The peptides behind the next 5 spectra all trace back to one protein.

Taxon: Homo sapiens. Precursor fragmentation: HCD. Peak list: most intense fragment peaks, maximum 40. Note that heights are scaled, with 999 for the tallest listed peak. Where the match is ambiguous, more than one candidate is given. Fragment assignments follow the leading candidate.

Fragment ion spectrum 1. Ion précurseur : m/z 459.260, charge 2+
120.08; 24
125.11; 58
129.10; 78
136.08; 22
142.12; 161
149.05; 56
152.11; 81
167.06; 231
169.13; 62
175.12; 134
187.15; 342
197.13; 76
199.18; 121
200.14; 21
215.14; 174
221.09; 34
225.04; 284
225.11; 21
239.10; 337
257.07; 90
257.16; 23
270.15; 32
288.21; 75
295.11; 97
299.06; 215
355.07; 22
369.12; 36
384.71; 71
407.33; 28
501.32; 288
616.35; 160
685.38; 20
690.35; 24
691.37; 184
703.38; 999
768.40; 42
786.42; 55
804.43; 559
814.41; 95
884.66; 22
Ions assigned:
y1	175.12
y2	288.21
y4	501.32
y5	616.35
y6	703.38
y7	804.43
b2	215.14
y7-H2O	786.42
b2-H2O	197.13
a2	187.15
Ranking:
1. LTSDNVIR (99%)

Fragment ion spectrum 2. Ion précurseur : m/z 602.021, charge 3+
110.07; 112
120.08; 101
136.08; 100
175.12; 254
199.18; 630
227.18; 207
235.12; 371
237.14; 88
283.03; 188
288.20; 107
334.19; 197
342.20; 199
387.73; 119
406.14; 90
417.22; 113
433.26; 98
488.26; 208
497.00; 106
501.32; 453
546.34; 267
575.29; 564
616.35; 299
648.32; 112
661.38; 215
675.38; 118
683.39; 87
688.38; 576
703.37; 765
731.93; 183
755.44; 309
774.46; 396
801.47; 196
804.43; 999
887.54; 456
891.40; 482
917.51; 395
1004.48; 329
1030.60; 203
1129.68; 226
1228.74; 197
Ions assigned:
y1	175.12
y2	288.20
y4	501.32
y5	616.35
y6	703.37
y7	804.43
y8	917.51
y9	1030.60
y10	1129.68
y11	1228.74
y12++	683.39
y13++	731.93
b2	227.18
b3	342.20
b6	675.38
b7	774.46
b7++	387.73
b8	887.54
a2	199.18
internal PH	235.12
internal HV	237.14
internal PHV	334.19
internal PHVV	433.26
internal PHVVL	546.34
immonium H	110.07
Ranking:
1. ILDPHVVLLTSDNVIR (99%)

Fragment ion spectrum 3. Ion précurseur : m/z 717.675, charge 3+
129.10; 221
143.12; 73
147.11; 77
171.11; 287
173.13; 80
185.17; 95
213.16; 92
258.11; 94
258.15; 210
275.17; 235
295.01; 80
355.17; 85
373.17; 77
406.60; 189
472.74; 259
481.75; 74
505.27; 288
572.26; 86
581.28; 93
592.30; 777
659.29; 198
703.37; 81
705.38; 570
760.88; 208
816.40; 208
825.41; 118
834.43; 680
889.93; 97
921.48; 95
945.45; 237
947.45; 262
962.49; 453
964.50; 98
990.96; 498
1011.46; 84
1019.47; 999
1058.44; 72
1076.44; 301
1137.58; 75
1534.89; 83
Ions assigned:
y1	147.11
y2	275.17
y4	505.27
y5	592.30
y6	705.38
y7	834.43
y8	962.49
y8++	481.75
y12++	703.37
y13++	760.88
y14++	825.41
y15++	889.93
y16++	947.45
y17++	990.96
y18++	1019.47
b2	171.11
b3	258.15
b4	373.17
b10	1076.44
b12++	659.29
y1-H2O	129.10
y8-NH3	945.45
y8-H2O++	472.74
b4-H2O	355.17
b10-H2O	1058.44
a2	143.12
internal QE	258.11
Ranking:
1. LGSDEEDKDSLQELSTEQK (99%)

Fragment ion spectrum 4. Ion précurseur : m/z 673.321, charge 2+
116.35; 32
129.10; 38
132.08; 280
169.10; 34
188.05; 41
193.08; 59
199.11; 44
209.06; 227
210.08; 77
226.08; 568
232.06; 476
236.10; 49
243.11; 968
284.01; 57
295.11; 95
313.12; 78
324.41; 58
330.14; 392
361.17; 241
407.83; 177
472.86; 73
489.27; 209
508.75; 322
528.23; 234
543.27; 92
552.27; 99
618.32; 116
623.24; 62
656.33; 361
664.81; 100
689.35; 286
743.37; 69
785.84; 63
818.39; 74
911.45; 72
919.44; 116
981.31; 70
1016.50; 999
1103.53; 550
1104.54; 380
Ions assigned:
y2	193.08
y4	361.17
y5	489.27
y6	618.32
y7	689.35
y8	818.39
y9	919.44
y10	1016.50
y10++	508.75
y11	1103.53
y11++	552.27
b2	243.11
b3	330.14
y11-H2O++	543.27
b2-NH3	226.08
b3-NH3	313.12
prec-NH3++	664.81
internal PA	169.10
internal PT	199.11
internal PTEAE	528.23
Ranking:
1. NQSPTEAEKPASS (99%)

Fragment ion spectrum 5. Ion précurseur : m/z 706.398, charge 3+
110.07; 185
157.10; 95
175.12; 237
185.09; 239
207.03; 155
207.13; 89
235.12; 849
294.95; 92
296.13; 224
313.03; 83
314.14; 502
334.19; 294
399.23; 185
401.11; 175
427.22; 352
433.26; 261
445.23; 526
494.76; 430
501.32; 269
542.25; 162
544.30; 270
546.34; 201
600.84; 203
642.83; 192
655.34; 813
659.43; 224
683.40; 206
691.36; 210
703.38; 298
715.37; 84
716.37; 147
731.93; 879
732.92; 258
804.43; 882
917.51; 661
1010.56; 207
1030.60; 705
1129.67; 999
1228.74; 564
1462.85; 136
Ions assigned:
y1	175.12
y4	501.32
y6	703.38
y7	804.43
y8	917.51
y9	1030.60
y10	1129.67
y11	1228.74
y12++	683.40
y13	1462.85
y13++	731.93
y18++	1010.56
b2	185.09
b3	314.14
b4	427.22
b6	655.34
b8++	445.23
b9++	494.76
b10++	544.30
b11++	600.84
b3-H2O	296.13
a2	157.10
a4	399.23
internal PH-CO	207.13
internal PH	235.12
internal PHV	334.19
internal PHVV	433.26
internal PHVVL	546.34
internal PHVVLL	659.43
immonium H	110.07
Ranking:
1. PSEILDPHVVLLTSDNVIR (99%)

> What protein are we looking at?
Nuclear pore complex protein Nup88 (NUP88, Q99567).

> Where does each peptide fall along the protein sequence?
NQSPTEAEKPASS (33-45), PSEILDPHVVLLTSDNVIR (180-198), ILDPHVVLLTSDNVIR (183-198), LTSDNVIR (191-198), LGSDEEDKDSLQELSTEQK (428-446).

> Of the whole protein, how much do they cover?
The coverage comes to 51 of 741 residues, or 7%.